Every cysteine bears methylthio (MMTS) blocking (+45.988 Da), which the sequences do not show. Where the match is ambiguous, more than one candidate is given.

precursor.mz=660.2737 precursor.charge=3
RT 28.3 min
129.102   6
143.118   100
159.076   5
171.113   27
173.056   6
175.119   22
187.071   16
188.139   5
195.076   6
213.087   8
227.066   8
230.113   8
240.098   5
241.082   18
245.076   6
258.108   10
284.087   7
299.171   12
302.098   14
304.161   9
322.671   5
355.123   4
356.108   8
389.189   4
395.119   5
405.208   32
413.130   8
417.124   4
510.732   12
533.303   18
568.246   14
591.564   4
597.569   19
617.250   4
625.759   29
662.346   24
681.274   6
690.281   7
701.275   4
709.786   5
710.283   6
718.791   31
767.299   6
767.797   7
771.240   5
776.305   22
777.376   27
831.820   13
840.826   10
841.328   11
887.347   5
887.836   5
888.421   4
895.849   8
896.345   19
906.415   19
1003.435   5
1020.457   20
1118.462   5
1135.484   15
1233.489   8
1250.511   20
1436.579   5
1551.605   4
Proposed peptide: GLQEDGEDDNEDEKTER
Confidence: 0.99
Modified residues: none
Chemical formula: C76H119N23O39
Theoretical neutral mass: 1977.8036 Da
Error: -2.2 ppm
Explained intensity: 86%
Bond coverage: 15 of 16
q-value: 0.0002
Observed mass: 1977.799 Da
Termini: one end was not made by the enzyme
Residues whose order the peaks leave open: G1-L2
Peak assignments:
129.102   6 unknown
143.118   100 a2
159.076   5 internal-GE-CO
171.113   27 b2
173.056   6 internal-DG
175.119   22 y1
187.071   16 internal-GE
188.139   5 unknown
195.076   6 unknown
213.087   8 unknown
227.066   8 internal-ED-H2O
230.113   8 internal-QE-CO
240.098   5 internal-QE-H2O
241.082   18 unknown
245.076   6 internal-ED
258.108   10 internal-QE
284.087   7 internal-EDG-H2O
299.171   12 b3
302.098   14 internal-EDG
304.161   9 y2
322.671   5 y5-H2O^2
355.123   4 unknown
356.108   8 unknown
389.189   4 y6^2
395.119   5 unknown
405.208   32 y3
413.130   8 unknown
417.124   4 internal-DGED
510.732   12 y8^2
533.303   18 y4
568.246   14 y9^2
591.564   4 unknown
597.569   19 unknown
617.250   4 y10-NH3^2
625.759   29 y10^2
662.346   24 y5
681.274   6 y11-H2O^2
690.281   7 y11^2
701.275   4 unknown
709.786   5 y12-H2O^2
710.283   6 y12-NH3^2
718.791   31 y12^2
767.299   6 y13-H2O^2
767.797   7 y13-NH3^2
771.240   5 unknown
776.305   22 y13^2
777.376   27 y6
831.820   13 y14-H2O^2
840.826   10 y14^2
841.328   11 y14^2 13C
887.347   5 unknown
887.836   5 unknown
888.421   4 unknown
895.849   8 y15-H2O^2
896.345   19 y15-NH3^2
906.415   19 y7
1003.435   5 y8-NH3
1020.457   20 y8
1118.462   5 y9-NH3
1135.484   15 y9
1233.489   8 y10-NH3
1250.511   20 y10
1436.579   5 y12
1551.605   4 y13

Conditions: Biological source: Marchantia polymorpha. The proteins were cleaved with trypsin. Acquisition: HCD on Orbitrap Exploris 480.